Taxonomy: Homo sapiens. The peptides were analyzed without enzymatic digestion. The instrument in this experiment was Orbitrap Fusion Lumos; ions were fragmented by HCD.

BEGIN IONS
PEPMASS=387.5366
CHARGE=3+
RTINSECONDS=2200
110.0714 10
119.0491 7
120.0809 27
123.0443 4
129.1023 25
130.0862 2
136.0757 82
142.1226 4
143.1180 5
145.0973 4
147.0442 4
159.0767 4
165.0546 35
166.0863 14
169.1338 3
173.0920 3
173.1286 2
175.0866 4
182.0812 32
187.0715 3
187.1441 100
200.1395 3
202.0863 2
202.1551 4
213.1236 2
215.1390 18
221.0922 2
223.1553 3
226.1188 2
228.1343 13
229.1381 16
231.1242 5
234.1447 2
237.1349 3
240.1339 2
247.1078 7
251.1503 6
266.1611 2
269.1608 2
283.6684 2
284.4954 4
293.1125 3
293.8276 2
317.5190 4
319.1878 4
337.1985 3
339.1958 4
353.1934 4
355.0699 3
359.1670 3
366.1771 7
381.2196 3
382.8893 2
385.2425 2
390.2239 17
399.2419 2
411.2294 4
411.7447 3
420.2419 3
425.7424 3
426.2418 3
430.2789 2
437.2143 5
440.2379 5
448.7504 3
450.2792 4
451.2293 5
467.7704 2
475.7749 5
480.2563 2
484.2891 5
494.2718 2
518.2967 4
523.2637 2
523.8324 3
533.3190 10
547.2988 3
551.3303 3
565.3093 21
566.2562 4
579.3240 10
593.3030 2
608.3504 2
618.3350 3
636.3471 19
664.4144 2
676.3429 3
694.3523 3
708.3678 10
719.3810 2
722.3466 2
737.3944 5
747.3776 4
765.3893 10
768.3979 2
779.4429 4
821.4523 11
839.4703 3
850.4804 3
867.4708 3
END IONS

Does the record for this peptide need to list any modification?
Negative.

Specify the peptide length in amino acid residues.
10 residues in total.

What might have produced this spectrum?
TIAKHIDAEY
How sure: 99%
Alternatives: -

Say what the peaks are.
110.0714 = immonium H, 136.0757 = immonium Y, 182.0812 = y1, 187.1441 = a2, 215.1390 = b2, 293.1125 = y2-H2O, 337.1985 = AKH internal, 366.1771 = HID internal, 381.2196 = b7-H2O++, 390.2239 = b7++, 425.7424 = b8++, 437.2143 = HIDA internal, 450.2792 = IAKH internal, 494.2718 = KHID internal, 533.3190 = b5-H2O, 551.3303 = b5, 664.4144 = b6, 779.4429 = b7, 850.4804 = b8

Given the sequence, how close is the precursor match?
m/z (calc) = 387.5364; error = +0.5 ppm.

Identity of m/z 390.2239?
m/z: 390.2239 | Ion: b7++ | Description: the first 7 residues (TIAKHID), charge 2+

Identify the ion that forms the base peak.
For m/z 187.1441, the assignment is a2: the first 2 residues (TI), charge 1+, minus CO.